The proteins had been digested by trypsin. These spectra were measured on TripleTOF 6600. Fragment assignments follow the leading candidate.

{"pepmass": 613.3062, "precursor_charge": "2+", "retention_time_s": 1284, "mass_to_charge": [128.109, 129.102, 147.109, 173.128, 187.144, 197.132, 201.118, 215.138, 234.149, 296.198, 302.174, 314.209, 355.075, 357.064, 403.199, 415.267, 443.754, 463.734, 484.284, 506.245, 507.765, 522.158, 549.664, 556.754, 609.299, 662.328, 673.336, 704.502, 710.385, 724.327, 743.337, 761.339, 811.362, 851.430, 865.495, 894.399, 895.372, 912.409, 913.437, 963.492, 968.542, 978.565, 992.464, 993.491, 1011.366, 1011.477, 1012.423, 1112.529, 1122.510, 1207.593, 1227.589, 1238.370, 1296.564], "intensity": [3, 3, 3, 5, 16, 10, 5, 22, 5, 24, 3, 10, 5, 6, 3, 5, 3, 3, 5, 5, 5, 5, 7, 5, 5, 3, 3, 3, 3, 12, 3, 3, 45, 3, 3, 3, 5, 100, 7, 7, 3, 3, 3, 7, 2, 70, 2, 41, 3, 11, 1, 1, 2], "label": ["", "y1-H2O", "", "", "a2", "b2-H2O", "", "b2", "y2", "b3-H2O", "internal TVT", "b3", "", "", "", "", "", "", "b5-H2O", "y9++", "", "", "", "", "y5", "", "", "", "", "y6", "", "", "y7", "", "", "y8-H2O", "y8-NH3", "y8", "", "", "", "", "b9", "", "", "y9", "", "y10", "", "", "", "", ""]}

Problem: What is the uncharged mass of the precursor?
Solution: 1224.598 Da, i.e. (m/z − 1.00728) × 2.

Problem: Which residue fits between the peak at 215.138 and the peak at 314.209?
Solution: The residue mass of valine (V) is 99.068, which matches the gap of 99.071.

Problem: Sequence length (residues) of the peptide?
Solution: The peptide has 11 residues.

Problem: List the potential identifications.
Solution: ITVTSDNNFSK
Confidence: 99%

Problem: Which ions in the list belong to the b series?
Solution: b2, b3 and b9.

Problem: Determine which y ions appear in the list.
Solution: y2, y5, y6, y7, y8, y9 and y10.